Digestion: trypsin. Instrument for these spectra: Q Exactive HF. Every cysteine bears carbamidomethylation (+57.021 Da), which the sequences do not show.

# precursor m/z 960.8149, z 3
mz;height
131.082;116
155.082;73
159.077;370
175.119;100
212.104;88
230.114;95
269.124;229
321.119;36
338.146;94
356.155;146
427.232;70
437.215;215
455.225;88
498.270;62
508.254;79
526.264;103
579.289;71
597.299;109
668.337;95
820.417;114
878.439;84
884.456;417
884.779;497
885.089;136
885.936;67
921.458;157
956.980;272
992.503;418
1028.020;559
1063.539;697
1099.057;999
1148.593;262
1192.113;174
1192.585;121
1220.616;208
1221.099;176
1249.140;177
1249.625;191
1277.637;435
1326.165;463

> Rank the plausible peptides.
SAAPGGGSVAAAAAAMGAALGSMVGLMTYGRR [firm]

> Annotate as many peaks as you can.
131.08: a2 | 155.08: internal PG | 159.08: b2 | 175.12: y1 | 212.10: b3-H2O | 230.11: b3 | 269.12: internal PGGG | 356.16: internal PGGGS | 455.23: internal PGGGSV | 820.42: y16(2+) | 885.94: y17(2+) | 921.46: y18(2+) | 956.98: y19(2+) | 992.50: y20(2+) | 1028.02: y21(2+) | 1063.54: y22(2+) | 1099.06: y23(2+) | 1148.59: y24(2+) | 1192.11: y25(2+) | 1220.62: y26(2+) | 1249.14: y27(2+) | 1277.64: y28(2+) | 1326.17: y29(2+)

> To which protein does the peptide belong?
Formimidoyltransferase-cyclodeaminase (FTCD, O95954), residues 351 to 382.